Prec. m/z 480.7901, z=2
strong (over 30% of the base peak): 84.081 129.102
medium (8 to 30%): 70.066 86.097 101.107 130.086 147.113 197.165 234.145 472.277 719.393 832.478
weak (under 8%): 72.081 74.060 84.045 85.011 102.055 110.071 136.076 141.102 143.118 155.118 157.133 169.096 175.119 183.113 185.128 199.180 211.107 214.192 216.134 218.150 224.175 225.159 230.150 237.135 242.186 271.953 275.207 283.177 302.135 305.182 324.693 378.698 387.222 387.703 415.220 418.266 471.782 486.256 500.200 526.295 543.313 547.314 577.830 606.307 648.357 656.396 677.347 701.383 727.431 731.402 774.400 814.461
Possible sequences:
- KLATEIASK [99%]
Modified residues: none
Molecular formula: C42H77N11O14
Bonds covered: 8 of 8
From protein: Transcription factor BTF3 (bic, Q9U9Q7)
Location: 115-123
What each peak is:
147.113  y1
234.145  y2
305.182  y3
418.266  y4
547.314  y5
648.357  y6
719.393  y7
832.478  y8
242.186  b2
543.313  b5
656.396  b6
727.431  b7
814.461  b8
129.102  y1-H2O
130.086  y1-NH3
216.134  y2-H2O
701.383  y7-H2O
224.175  b2-H2O
225.159  b2-NH3
101.107  a1
214.192  a2
471.782  prec-H2O 2+
472.277  prec-NH3 2+
302.135  internal ATE
415.220  internal LATE
74.060  immonium T
84.045  immonium E-H2O
84.081  immonium K-NH3
86.097  immonium L/I
102.055  immonium E

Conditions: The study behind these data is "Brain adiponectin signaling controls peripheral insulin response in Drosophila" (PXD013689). Sample source (organism): Drosophila melanogaster. Cleaved with trypsin. Run on Q Exactive.